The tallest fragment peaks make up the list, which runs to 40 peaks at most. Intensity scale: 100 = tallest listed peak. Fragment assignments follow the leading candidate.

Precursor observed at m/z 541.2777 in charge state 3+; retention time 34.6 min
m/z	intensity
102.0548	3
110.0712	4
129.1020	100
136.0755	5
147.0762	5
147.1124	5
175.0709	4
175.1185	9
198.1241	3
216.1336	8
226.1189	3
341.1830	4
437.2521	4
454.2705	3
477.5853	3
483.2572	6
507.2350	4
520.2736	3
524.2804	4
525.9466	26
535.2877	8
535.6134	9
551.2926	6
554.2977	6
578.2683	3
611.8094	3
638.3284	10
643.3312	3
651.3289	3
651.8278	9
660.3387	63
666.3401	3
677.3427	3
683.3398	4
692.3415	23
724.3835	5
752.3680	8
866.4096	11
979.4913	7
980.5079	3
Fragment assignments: y1 = 175.1185; y3 = 437.2521; y4 = 551.2926; y5 = 638.3284; y6 = 752.3680; y7 = 866.4096; y8 = 979.4913; y9^2+ = 554.2977; y10^2+ = 611.8094; y11^2+ = 660.3387; y12^2+ = 724.3835; y12^3+ = 483.2572; b2 = 175.0709; y11-H2O^2+ = 651.3289; y11-NH3^2+ = 651.8278; a2 = 147.0762; internal SK-H2O = 198.1241; internal SK = 216.1336; internal KPD = 341.1830; Imm-Y = 136.0755
First choice: SSKPDKLNNSNYVR (90%)
Theoretical neutral mass: 1620.8220 Da
Precursor mass error: -6.6 ppm
Explained intensity: 46%
Backbone bonds with an ion: 11 of 13
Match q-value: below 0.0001

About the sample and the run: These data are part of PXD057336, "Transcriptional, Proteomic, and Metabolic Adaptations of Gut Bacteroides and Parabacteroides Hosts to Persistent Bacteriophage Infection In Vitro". Cleaved with trypsin. Recorded with HCD fragmentation (instrument: Orbitrap Exploris 480).